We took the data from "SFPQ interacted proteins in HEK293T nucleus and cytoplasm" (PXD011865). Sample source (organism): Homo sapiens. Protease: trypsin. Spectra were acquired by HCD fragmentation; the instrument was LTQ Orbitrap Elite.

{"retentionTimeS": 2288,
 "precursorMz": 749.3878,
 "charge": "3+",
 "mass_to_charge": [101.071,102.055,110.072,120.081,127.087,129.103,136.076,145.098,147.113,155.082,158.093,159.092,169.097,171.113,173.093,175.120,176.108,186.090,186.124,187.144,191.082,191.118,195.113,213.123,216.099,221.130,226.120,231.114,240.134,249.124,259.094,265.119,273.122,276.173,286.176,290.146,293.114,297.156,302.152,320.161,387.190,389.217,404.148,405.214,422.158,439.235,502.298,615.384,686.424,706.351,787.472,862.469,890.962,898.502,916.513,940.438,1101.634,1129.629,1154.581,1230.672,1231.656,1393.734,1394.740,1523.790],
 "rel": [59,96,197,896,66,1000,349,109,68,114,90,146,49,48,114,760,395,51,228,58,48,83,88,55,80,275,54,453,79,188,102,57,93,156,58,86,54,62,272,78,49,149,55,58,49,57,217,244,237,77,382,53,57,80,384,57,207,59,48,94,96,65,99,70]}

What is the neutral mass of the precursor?
The expression (m/z − 1.00728) × 3 evaluates to 2245.142 Da.

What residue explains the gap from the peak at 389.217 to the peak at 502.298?
Gap of 113.081 observed, consistent with residue mass 113.084 for leucine or isoleucine (L/I).

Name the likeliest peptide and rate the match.
FTAFKEEYEGKETALLVDR - very strong

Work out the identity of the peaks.
120.08	Imm-F
175.12	y1
231.11	b2-H2O
916.51	y8
787.47	y7
136.08	Imm-Y
221.13	a2
302.15	b3-H2O
615.38	y5
686.42	y6
186.12	int(GK)
502.30	y4
1101.63	y10
249.12	b2
276.17	int(FK)
389.22	y3
173.09	int(TA)
155.08	int(TA-H2O)
145.10	int(TA-CO)
259.09	int(EE)
1394.74	y12 iso1
102.06	Imm-E
1230.67	y11
273.12	y2-NH3
158.09	y1-NH3
195.11	y3++
290.15	y2
898.50	y8-H2O
320.16	b3
706.35	b6-H2O
1393.73	y12
286.18	int(TAL)
405.21	int(FKE)
265.12	int(EY-CO)
404.15	int(EEY-H2O)
293.11	int(EY)
387.19	int(KEE)
422.16	int(EEY)